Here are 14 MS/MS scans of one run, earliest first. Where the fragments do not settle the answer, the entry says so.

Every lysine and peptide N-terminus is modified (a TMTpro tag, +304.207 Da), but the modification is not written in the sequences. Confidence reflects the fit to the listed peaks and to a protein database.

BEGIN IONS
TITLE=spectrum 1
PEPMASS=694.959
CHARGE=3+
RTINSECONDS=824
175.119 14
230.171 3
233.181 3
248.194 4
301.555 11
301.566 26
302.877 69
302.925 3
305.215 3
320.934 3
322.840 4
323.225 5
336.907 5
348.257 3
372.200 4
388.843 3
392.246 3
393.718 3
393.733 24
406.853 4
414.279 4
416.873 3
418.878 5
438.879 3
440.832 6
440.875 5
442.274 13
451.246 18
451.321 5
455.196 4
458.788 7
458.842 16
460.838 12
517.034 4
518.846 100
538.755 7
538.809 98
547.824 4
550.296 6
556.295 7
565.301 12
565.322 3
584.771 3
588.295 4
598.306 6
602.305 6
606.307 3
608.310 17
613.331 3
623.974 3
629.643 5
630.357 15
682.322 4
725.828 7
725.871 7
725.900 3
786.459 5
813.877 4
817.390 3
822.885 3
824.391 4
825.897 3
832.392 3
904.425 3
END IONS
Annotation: 175.119 is y1, 630.357 is y6, 786.459 is y7, 393.733 is y7++, 451.246 is y8++, 442.274 is b1, 613.331 is y6-NH3, 414.279 is a1, 305.215 is whole tag
ID: HS[Phospho]S[Phospho]GSM[Oxidation]DDRPSISAR
Probability: 35%
Not ruled out: HS[Phospho]SGS[Phospho]M[Oxidation]DDRPSISAR, 30%; HSS[Phospho]GS[Phospho]M[Oxidation]DDRPSISAR, 25%

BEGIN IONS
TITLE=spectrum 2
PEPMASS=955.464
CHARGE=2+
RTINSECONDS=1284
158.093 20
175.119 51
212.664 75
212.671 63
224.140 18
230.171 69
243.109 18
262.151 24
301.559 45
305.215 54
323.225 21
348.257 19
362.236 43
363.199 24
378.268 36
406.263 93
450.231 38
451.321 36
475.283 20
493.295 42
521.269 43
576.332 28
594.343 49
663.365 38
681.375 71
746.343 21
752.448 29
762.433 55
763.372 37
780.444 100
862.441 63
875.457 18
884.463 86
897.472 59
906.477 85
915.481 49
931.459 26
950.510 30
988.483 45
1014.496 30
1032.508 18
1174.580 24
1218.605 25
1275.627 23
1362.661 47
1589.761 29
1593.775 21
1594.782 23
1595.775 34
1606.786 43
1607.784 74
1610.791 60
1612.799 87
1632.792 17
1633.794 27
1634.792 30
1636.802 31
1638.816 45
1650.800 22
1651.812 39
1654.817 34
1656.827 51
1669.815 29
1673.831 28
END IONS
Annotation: 175.119 is y1, 262.151 is y2, 363.199 is y3, 450.231 is y4, 521.269 is y5, 763.372 is y7, 862.441 is y8, 406.263 is b1, 493.295 is b2, 594.343 is b3, 681.375 is b4, 780.444 is b5, 158.093 is y1-NH3, 746.343 is y7-NH3, 931.459 is y9-H3PO4, 1032.508 is y10-H3PO4, 1218.605 is y12-H3PO4, 475.283 is b2-H2O, 576.332 is b3-H2O, 663.365 is b4-H2O, 762.433 is b5-H2O, 950.510 is b7-H3PO4, 378.268 is a1, 752.448 is a5, 906.477 is precursor-H3PO4++, 305.215 is whole tag
ID: TSTSVTS[Phospho]VNQASTSR
Probability: 95%
Calculated mass: 1908.9115 Da

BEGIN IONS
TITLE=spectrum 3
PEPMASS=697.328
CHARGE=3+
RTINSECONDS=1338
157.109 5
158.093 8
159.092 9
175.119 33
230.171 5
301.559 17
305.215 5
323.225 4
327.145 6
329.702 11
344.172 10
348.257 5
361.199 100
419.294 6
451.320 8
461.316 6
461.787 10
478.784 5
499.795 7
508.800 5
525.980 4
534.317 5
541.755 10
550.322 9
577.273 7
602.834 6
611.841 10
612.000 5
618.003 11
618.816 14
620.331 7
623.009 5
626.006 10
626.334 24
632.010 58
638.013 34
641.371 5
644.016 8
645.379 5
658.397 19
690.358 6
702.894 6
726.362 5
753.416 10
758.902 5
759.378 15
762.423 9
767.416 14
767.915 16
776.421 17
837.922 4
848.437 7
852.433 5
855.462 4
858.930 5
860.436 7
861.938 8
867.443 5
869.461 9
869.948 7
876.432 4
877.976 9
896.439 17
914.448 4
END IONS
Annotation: 175.119 is y1, 361.199 is y2, 577.273 is y4, 690.358 is y5, 461.316 is b1, 157.109 is y1-H2O, 158.093 is y1-NH3, 344.172 is y2-NH3, 759.378 is y6-H3PO4, 896.439 is y7-H3PO4, 618.816 is y10-H3PO4++, 658.397 is b4-H3PO4, 329.702 is b4-H3PO4++, 499.795 is b7-H3PO4++, 159.092 is immonium W, 305.215 is whole tag
ID: RGAS[Phospho]PSRHS[Phospho]ISEWR
Probability: 90%
Not ruled out: RGAS[Phospho]PSRHSIS[Phospho]EWR, 5%
Calculated mass: 2088.9580 Da

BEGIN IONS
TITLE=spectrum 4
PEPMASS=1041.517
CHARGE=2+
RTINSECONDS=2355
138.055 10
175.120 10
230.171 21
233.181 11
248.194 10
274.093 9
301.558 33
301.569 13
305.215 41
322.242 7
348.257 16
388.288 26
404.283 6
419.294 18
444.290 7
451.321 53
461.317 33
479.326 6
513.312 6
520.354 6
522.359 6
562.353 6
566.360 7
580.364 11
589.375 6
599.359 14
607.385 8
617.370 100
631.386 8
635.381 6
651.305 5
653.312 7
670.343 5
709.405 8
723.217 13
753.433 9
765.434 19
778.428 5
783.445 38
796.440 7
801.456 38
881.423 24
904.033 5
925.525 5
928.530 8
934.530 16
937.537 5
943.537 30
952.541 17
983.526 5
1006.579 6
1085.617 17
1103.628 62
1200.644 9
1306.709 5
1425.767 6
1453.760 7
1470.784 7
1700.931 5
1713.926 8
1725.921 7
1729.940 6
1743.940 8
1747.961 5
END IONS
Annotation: 451.321 is y1, 580.364 is y2, 709.405 is y3, 796.440 is y4, 1006.579 is y6, 1103.628 is y7, 461.317 is b1, 562.353 is y2-H2O, 778.428 is y4-H2O, 1085.617 is y7-H2O, 617.370 is b3-H3PO4, 881.423 is b5-H3PO4, 520.354 is a2, 653.312 is internal-PPLSEE, 305.215 is whole tag
ID: RSS[Phospho]PS[Phospho]PPLSEEK
Probability: 85%
Not ruled out: RS[Phospho]SPS[Phospho]PPLSEEK, 10%
Calculated mass: 2081.0092 Da

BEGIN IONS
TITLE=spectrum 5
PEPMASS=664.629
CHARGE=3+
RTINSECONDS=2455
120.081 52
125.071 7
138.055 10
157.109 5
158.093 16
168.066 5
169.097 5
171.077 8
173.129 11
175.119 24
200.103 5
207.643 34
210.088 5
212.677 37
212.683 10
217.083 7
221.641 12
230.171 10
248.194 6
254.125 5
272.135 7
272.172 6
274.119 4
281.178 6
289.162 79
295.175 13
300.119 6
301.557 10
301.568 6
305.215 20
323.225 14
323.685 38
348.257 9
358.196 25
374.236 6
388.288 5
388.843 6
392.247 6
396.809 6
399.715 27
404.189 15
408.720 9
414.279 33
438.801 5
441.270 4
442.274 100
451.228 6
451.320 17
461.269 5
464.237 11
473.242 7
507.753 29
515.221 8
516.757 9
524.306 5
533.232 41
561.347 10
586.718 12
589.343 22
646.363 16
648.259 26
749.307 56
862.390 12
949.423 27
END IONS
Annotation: 175.119 is y1, 289.162 is y3, 404.189 is y4, 533.232 is y5, 648.259 is y6, 749.307 is y7, 862.390 is y8, 949.423 is y9, 442.274 is b1, 221.641 is b1++, 589.343 is b2, 295.175 is b2++, 646.363 is b3, 323.685 is b3++, 157.109 is y1-H2O, 158.093 is y1-NH3, 272.135 is y3-NH3, 515.221 is y5-H2O, 358.196 is b4-H3PO4++, 408.720 is b5-H3PO4++, 473.242 is b6-H3PO4++, 516.757 is b7-H3PO4++, 414.279 is a1, 561.347 is a2, 217.083 is internal-ES, 120.081 is immonium F, 305.215 is whole tag
ID: HFGS[Phospho]TESITDEDGGR
Probability: 95%
Not ruled out: HFGST[Phospho]ESITDEDGGR, 5%
Calculated mass: 1990.8594 Da

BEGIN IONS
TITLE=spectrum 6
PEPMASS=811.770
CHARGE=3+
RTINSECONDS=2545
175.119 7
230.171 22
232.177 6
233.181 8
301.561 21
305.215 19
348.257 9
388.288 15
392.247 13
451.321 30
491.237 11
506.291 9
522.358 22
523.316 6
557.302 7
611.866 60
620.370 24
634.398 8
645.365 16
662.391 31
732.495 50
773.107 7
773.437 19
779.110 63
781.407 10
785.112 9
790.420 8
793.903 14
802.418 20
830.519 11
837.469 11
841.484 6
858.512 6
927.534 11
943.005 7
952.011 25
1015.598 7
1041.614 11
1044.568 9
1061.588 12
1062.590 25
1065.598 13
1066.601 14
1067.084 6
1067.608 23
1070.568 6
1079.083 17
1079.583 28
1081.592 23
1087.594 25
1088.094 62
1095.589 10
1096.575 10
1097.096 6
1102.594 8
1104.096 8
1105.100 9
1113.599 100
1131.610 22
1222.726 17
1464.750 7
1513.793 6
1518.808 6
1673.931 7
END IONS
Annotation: 451.321 is y1, 522.358 is y2, 732.495 is y4, 1222.726 is y8, 611.866 is y8++, 392.247 is b1, 506.291 is b2, 662.391 is b3, 858.512 is b5, 1673.931 is y13-H3PO4, 837.469 is y13-H3PO4++, 645.365 is b3-NH3, 841.484 is b5-NH3, 927.534 is b6-H3PO4, 1113.599 is b8-H3PO4, 557.302 is b8-H3PO4++, 802.418 is b12-H3PO4++, 943.005 is b15-H3PO4++, 634.398 is a3, 830.519 is a5, 779.110 is precursor-H3PO4+++, 491.237 is internal-GNYR, 305.215 is whole tag
ID: SNRPVS[Phospho]ADGNYRPLAK
Probability: 99%
Calculated mass: 2432.2823 Da

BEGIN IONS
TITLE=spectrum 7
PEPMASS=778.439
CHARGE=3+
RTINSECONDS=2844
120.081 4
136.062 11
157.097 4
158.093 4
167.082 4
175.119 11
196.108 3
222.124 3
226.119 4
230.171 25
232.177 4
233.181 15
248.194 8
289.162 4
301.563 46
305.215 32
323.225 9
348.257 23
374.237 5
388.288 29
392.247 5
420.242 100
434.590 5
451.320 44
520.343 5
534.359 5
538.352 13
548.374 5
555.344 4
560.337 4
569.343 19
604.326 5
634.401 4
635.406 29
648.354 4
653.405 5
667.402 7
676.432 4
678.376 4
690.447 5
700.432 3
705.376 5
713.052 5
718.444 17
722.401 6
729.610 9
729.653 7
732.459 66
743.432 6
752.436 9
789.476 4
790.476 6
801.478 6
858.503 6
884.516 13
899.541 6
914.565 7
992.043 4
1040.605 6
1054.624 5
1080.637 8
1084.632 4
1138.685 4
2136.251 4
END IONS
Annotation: 451.320 is y1, 538.352 is y2, 635.406 is y3, 732.459 is y4, 420.242 is b1, 604.326 is b3, 705.376 is b4, 569.343 is b5++, 667.402 is b7++, 520.343 is y2-H2O, 801.478 is y5-H3PO4, 560.337 is b5-H2O++, 752.436 is b9-H3PO4++, 392.247 is a1, 534.359 is internal-TK, 718.444 is internal-PSTK, 914.565 is internal-PSTKPV, 305.215 is whole tag
ID: DPSTKPVTS[Phospho]PPSK
Probability: 95%
Not ruled out: DPSTKPVT[Phospho]SPPSK, 5%
Calculated mass: 2332.2861 Da

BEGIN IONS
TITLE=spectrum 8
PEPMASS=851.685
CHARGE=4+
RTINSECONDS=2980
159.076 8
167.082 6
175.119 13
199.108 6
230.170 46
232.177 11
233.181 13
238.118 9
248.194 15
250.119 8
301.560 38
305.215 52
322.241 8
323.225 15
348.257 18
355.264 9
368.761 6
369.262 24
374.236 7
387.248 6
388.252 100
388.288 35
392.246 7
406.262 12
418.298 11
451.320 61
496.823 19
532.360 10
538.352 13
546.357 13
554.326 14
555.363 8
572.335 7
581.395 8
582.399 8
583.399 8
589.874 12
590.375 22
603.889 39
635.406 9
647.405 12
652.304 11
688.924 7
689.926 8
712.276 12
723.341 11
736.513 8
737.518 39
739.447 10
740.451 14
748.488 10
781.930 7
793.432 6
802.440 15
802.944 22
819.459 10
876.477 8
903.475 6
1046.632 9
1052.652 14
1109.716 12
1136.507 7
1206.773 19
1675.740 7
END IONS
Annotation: 451.320 is y1, 1109.716 is y4, 555.363 is y4++, 1206.773 is y5, 603.889 is y5++, 647.405 is y6++, 546.357 is y4-H2O++, 652.304 is b3-H3PO4, 305.215 is whole tag
ID: T[Phospho]PS[Phospho]PKEEDEEAESPPEKK
Probability: 45%
Not ruled out: TPS[Phospho]PKEEDEEAES[Phospho]PPEKK, 30%; T[Phospho]PSPKEEDEEAES[Phospho]PPEKK, 15%

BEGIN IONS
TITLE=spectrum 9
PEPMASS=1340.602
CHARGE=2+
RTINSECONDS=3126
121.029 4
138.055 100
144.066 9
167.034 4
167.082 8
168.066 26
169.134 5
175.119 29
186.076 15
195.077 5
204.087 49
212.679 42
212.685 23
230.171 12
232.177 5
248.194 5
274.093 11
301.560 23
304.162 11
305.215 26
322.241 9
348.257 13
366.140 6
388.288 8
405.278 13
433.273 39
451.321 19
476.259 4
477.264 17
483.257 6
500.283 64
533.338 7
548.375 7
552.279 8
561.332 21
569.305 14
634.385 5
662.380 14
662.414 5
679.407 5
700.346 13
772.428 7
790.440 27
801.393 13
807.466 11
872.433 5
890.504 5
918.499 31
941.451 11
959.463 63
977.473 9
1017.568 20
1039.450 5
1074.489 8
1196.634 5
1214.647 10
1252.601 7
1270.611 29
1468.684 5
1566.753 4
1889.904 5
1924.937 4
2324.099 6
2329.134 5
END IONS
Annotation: 175.119 is y1, 304.162 is y2, 500.283 is y4, 433.273 is b1, 561.332 is b2, 662.380 is b3, 790.440 is b4, 918.499 is b5, 1017.568 is b6, 483.257 is y4-NH3, 569.305 is y5-H3PO4, 700.346 is y6-H3PO4, 801.393 is y7-H3PO4, 872.433 is y8-H3PO4, 959.463 is y9-H3PO4, 1074.489 is y10-H3PO4, 1270.611 is y12-H3PO4, 772.428 is b4-H2O, 1214.647 is b8-H3PO4, 405.278 is a1, 533.338 is a2, 634.385 is a3, 890.504 is a5, 305.215 is whole tag
ID: QQTQQVQS[Phospho]PVDSATMS[Phospho]PVER
Probability: 99%
Calculated mass: 2679.1937 Da

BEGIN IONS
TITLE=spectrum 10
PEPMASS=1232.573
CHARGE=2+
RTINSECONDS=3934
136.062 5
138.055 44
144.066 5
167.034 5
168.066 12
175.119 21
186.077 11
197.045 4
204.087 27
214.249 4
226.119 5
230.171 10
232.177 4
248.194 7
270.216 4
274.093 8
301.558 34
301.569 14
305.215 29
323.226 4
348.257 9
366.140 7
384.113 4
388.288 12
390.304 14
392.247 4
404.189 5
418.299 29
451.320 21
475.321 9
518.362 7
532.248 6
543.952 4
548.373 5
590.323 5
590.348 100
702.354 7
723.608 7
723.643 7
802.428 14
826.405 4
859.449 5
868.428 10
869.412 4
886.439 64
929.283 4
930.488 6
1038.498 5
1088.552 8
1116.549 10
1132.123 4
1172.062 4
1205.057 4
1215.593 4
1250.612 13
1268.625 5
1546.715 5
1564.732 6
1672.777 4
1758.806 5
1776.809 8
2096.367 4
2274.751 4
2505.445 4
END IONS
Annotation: 175.119 is y1, 404.189 is y4, 532.248 is y6, 702.354 is y8, 886.439 is y10, 418.299 is b1, 475.321 is b2, 590.348 is b3, 802.428 is b5, 859.449 is b6, 930.488 is b7, 1116.549 is b9, 868.428 is y10-H2O, 869.412 is y10-NH3, 1250.612 is y14-H3PO4, 1564.732 is y18-H3PO4, 1776.809 is y20-H3PO4, 390.304 is a1, 1088.552 is a9, 305.215 is whole tag
ID: LGDPDGAGEPPST[Phospho]PSGLGAGGDR
Probability: 85%
Not ruled out: LGDPDGAGEPPS[Phospho]TPSGLGAGGDR, 15%
Calculated mass: 2463.1240 Da

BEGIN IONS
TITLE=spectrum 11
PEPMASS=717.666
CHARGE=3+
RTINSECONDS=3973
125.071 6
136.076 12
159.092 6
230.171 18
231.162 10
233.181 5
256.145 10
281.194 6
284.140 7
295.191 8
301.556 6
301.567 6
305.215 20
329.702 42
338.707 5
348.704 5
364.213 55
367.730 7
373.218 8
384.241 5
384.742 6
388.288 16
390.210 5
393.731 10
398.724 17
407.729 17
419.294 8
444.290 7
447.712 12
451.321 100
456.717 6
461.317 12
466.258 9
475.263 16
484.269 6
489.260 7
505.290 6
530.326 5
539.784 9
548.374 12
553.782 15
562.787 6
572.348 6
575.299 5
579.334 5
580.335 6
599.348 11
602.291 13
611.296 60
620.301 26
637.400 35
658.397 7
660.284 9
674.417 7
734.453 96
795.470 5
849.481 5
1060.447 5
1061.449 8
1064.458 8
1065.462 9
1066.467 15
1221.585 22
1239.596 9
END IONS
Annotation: 451.321 is y1, 637.400 is y2, 734.453 is y3, 367.730 is y3++, 849.481 is y4, 461.317 is b1, 231.162 is b1++, 295.191 is b2++, 562.787 is y6-NH3++, 572.348 is b2-NH3, 658.397 is b3-H3PO4, 329.702 is b3-H3PO4++, 373.218 is b4-H3PO4++, 456.717 is b5-H3PO4++, 660.284 is b8-H3PO4++, 256.145 is internal-PW-CO, 284.140 is internal-PW, 136.076 is immonium Y, 159.092 is immonium W, 305.215 is whole tag
ID: RQS[Phospho]SS[Phospho]YEDPWK
Probability: 75%
Not ruled out: RQSS[Phospho]S[Phospho]YEDPWK, 10%; RQS[Phospho]SSY[Phospho]EDPWK, 5%; RQS[Phospho]S[Phospho]SYEDPWK, 5%

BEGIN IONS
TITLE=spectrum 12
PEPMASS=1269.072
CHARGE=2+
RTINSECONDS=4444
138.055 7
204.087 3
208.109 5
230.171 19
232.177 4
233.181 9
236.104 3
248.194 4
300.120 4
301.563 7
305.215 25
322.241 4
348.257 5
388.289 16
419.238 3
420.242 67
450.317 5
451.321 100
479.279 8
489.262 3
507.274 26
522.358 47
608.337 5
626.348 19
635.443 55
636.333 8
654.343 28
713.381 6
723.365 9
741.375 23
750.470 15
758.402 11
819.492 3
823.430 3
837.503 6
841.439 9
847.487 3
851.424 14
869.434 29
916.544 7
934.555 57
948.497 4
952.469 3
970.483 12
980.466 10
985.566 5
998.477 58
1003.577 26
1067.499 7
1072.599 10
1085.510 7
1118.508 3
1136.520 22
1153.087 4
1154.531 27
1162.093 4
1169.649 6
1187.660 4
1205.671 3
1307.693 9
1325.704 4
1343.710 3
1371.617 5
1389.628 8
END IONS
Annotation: 451.321 is y1, 522.358 is y2, 635.443 is y3, 750.470 is y4, 837.503 is y5, 934.555 is y6, 420.242 is b1, 507.274 is b2, 654.343 is b3, 741.375 is b4, 869.434 is b5, 998.477 is b6, 1085.510 is b7, 819.492 is y5-H2O, 916.544 is y6-H2O, 1003.577 is y7-H3PO4, 1187.660 is y9-H3PO4, 489.262 is b2-H2O, 636.333 is b3-H2O, 723.365 is b4-H2O, 851.424 is b5-H2O, 980.466 is b6-H2O, 1067.499 is b7-H2O, 1154.531 is b8-H3PO4, 479.279 is a2, 626.348 is a3, 713.381 is a4, 841.439 is a5, 970.483 is a6, 300.120 is internal-PSD, 305.215 is whole tag
ID: DSFSQESS[Phospho]PSS[Phospho]PSDLAK
Probability: 95%
Calculated mass: 2536.1269 Da

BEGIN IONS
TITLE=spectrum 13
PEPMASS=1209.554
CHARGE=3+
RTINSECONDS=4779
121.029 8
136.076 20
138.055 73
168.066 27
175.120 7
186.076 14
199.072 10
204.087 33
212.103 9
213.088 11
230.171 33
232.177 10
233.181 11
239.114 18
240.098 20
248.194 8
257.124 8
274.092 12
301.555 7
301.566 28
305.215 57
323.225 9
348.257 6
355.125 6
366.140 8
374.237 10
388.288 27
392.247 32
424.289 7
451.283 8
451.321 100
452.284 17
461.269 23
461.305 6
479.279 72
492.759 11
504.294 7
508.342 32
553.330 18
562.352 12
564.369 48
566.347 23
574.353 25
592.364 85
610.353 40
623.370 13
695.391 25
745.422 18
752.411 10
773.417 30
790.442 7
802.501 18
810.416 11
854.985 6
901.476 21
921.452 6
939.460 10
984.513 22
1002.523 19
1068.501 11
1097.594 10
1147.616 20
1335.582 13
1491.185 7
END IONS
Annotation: 451.321 is y1, 566.347 is y2, 695.391 is y3, 810.416 is y4, 939.460 is y5, 1068.501 is y6, 392.247 is b1, 479.279 is b2, 592.364 is b3, 802.501 is b5, 1147.616 is b8, 854.985 is b10++, 921.452 is y5-H2O, 461.269 is b2-H2O, 574.353 is b3-H2O, 1335.582 is b17-H2O++, 451.283 is a2, 564.369 is a3, 562.352 is internal-EK, 305.215 is whole tag
ID: SSLPITEDEKEEES[Phospho]S[Phospho]EEEDEDK
Probability: 98%
Calculated mass: 3625.6154 Da

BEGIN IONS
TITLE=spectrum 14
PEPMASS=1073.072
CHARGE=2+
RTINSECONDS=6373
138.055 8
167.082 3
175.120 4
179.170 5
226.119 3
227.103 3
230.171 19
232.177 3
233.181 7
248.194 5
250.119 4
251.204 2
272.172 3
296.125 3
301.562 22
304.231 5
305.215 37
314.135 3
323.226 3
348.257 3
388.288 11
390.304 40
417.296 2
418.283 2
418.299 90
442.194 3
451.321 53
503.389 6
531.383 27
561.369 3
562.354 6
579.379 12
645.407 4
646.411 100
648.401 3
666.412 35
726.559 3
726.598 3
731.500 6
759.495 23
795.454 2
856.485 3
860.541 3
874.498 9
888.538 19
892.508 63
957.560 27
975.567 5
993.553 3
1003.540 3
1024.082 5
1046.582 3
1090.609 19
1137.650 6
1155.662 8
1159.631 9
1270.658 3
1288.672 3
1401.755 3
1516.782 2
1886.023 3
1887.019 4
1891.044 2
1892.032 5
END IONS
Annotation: 451.321 is y1, 579.379 is y2, 666.412 is y3, 795.454 is y4, 892.508 is y5, 993.553 is y6, 1090.609 is y7, 418.299 is b1, 531.383 is b2, 646.411 is b3, 759.495 is b4, 888.538 is b5, 561.369 is y2-H2O, 562.354 is y2-NH3, 648.401 is y3-H2O, 874.498 is y5-H2O, 1159.631 is y8-H3PO4, 1288.672 is y9-H3PO4, 1401.755 is y10-H3PO4, 1516.782 is y11-H3PO4, 957.560 is b6-H3PO4, 1155.662 is b8-H3PO4, 390.304 is a1, 503.389 is a2, 731.500 is a4, 860.541 is a5, 1024.082 is precursor-H3PO4++, 227.103 is internal-PE, 296.125 is internal-PES-H2O, 314.135 is internal-PES, 442.194 is internal-PESQ, 305.215 is whole tag
ID: LIDLES[Phospho]PTPESQK
Probability: 98%
Calculated mass: 2144.1263 Da

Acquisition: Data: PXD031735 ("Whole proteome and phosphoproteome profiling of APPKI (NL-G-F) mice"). The biological material was derived from Mus musculus. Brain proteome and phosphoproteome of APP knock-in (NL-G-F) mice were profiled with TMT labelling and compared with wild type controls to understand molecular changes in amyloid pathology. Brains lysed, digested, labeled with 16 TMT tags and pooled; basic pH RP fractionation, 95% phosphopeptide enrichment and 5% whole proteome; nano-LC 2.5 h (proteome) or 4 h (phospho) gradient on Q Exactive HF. Conditions of this sample: material: brain. Digestion enzyme: trypsin. Instrument: Q Exactive HF (fragmentation by HCD).